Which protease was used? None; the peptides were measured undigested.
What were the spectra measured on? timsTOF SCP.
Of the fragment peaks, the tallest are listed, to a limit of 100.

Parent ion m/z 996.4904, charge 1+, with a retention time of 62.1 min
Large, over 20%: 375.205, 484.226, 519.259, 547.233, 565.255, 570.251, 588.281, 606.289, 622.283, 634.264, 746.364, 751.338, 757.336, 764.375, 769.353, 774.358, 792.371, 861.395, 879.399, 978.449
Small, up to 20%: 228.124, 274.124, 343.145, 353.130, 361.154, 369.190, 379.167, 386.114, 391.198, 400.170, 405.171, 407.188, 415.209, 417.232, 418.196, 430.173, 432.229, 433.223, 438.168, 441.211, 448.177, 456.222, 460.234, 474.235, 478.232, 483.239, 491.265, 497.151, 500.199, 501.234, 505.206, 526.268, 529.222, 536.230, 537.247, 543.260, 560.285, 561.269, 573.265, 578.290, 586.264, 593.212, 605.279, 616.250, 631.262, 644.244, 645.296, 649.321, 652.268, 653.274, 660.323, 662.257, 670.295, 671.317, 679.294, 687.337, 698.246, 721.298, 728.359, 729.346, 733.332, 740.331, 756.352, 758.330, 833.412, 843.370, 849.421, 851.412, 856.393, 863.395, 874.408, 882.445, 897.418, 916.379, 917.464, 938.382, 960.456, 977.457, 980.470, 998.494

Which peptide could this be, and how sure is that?
NIFGSSWSV (very high, 99%)

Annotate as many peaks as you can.
391.198 -> y3 | 478.232 -> y4 | 565.255 -> y5 | 622.283 -> y6 | 769.353 -> y7 | 882.445 -> y8 | 375.205 -> b3 | 432.229 -> b4 | 519.259 -> b5 | 606.289 -> b6 | 792.371 -> b7 | 879.399 -> b8 | 751.338 -> y7-H2O | 588.281 -> b6-H2O | 774.358 -> b7-H2O | 861.395 -> b8-H2O | 491.265 -> a5 | 578.290 -> a6 | 764.375 -> a7 | 851.412 -> a8 | 274.124 -> int SW | 343.145 -> int SSW-H2O | 361.154 -> int SSW | 379.167 -> int FGSS | 448.177 -> int SSWS

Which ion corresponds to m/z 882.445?
m/z 882.445 is due to y8, that is, the last 8 residues (IFGSSWSV), charge 1+.

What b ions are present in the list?
b3, b4, b5, b6, b7 and b8.